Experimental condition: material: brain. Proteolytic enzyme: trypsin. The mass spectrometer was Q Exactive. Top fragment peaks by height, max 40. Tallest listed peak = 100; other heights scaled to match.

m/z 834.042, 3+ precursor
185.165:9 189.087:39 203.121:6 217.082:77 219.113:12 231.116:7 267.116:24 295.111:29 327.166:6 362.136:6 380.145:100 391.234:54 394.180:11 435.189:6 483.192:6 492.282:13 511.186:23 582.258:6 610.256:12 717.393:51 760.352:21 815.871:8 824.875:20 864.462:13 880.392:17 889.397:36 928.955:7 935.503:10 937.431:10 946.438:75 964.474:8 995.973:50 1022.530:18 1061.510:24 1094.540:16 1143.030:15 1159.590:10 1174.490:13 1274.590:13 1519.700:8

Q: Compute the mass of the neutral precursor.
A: 2499.104 Da, from (m/z − 1.00728) × 3.

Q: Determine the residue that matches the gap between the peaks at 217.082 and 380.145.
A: The distance between the peaks is 163.063, which fits the residue mass of tyrosine (Y), 163.063.

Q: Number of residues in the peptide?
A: It has 22 residues.

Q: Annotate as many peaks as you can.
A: 391.234 -> y3, 492.282 -> y4, 717.393 -> y6, 864.462 -> y7, 935.503 -> y8, 1022.530 -> y9, 1159.590 -> y10, 1519.700 -> y14, 760.352 -> y14^2+, 824.875 -> y15^2+, 889.397 -> y16^2+, 217.082 -> b2, 380.145 -> b3, 511.186 -> b4, 610.256 -> b5, 815.871 -> y15-18^2+, 880.392 -> y16-18^2+, 937.431 -> y17-17^2+, 362.136 -> b3-18, 189.087 -> a2, 483.192 -> a4, 582.258 -> a5, 203.121 -> int MV-28, 219.113 -> int AF, 231.116 -> int MV, 267.116 -> int YM-28, 295.111 -> int YM, 327.166 -> int PQT, 394.180 -> int YMV

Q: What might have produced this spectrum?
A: SEYMVIEEGGMN(+0.98)HSAFPQTPFK, probable, 90%

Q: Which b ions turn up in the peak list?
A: b2, b3, b4 and b5.